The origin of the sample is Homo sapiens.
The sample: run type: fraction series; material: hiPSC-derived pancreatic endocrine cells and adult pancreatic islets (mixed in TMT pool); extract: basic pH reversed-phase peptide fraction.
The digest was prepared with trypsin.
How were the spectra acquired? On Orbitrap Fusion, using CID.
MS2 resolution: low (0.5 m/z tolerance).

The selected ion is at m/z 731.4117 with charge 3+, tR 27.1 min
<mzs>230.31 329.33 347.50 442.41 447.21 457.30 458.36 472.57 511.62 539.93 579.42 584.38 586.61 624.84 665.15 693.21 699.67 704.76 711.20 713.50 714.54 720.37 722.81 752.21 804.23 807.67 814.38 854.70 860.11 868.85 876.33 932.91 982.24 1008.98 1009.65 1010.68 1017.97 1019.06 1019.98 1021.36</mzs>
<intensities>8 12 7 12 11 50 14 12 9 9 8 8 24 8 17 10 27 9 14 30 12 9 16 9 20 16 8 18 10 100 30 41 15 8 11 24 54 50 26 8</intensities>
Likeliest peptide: (+229.16)-VLHNAQEVEK(+229.16)EPGQR
Estimated probability: 99%
Chemical formula: C89[13C]8H160N26[15N]2O29
Theoretical neutral mass: 2191.2115 Da
Bonds covered: 10 of 14
Protein: DNA ligase 3 (LIG3, P49916)
Residues: 454-468
Organism: Homo sapiens
Neutral mass: 2191.213 Da
Order not shown by the fragments: A5-Q6, V8-E9, P12-Q14
Fragment assignments:
mz,ion
457.30,y4
472.57,y6++
807.67,y12++
876.33,y13++
584.38,y13+++
932.91,y14++
329.33,b1
442.41,b2
579.42,b3
347.50,b4++
447.21,b6++
1021.36,b7
511.62,b7++
804.23,b10++
868.85,b11++
1009.65,b14++
586.61,y8++ or y5
458.36,y4 M+1